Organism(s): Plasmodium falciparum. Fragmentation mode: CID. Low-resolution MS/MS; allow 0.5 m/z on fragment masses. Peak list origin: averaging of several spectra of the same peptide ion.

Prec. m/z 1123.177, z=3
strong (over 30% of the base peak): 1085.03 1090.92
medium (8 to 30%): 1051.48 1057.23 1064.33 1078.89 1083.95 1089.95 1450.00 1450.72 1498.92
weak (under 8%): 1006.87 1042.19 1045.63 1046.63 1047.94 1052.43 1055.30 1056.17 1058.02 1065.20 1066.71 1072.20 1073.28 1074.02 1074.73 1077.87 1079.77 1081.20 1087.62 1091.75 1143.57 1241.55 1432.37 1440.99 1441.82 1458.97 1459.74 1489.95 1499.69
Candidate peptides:
1. KLAEKEENEGEKLGENVNDGASENS(ph)EDPKK (outside chance, 30%)
2. KLAEKEENEGEKLGENVNDGAS(ph)ENSEDPKK (outside chance, 30%)
Too few site-determining ions to place the modification firmly.
Peak labels for the first candidate: 1064.33 b19++, 1083.95 b20-H2O++ or b20-NH3++, 1090.92 parent-H3PO4+++, 1143.57 y11-H3PO4, 1241.55 y11, 1450.00 b27-H3PO4++, 1498.92 b13 or b27++